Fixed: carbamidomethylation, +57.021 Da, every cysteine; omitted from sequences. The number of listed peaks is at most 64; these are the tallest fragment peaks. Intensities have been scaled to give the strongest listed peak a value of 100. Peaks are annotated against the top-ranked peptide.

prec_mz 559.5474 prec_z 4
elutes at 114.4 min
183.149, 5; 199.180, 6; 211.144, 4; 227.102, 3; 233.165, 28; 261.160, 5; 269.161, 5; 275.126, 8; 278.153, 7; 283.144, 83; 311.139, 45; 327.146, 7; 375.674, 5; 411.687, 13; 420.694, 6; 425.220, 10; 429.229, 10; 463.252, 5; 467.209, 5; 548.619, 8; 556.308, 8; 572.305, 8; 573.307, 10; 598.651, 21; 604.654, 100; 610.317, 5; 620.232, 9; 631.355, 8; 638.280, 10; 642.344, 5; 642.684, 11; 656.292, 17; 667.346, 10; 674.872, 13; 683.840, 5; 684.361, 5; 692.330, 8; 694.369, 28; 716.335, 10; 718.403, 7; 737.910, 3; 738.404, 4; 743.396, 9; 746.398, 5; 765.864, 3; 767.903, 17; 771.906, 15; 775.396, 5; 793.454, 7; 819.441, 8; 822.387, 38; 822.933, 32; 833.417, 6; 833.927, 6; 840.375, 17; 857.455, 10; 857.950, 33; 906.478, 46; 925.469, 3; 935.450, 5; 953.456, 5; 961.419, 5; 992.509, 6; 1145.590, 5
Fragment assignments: internal-IP-CO at 183.149, internal-IP at 211.144, internal-FI-CO at 233.165, internal-FI at 261.160, y2 at 278.153, a2 at 283.144, b2 at 311.139, y3 at 425.220, y14^3 at 548.619, y15^3 at 572.305, y16^3 at 604.654, y10^2 at 631.355, y17^3 at 642.344, y17^3 isotope at 642.684, y5 at 667.346, y11^2 at 674.872, b13-H2O^2 at 718.403, y12^2 at 743.396, y13^2 at 771.906, y15^2 at 857.950, y16^2 at 906.478, y8 at 992.509
Possible sequences: {"YFIPATGHSLRPLDIEFMK": "confident, 99%"}
Modifications: none
Error: +2.1 ppm
Intensity explained: 54%
Bonds covered: 12 of 18
From protein: Septin-9 (SEPTIN9, Q9UHD8)
Protein positions: 413-431
Order not shown by the fragments: Y1-F2, L10-R11, P12-D14, I15-E16, M18-K19

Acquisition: In terms of species, the sample is from Homo sapiens. Sample conditions: run type: fraction series; material: cell lysate tryptic digest; method: 2D SCX-RP UHPLC-MS/MS, long gradients; fraction: SCX 500 mM salt step. The spectra were recorded with HCD fragmentation.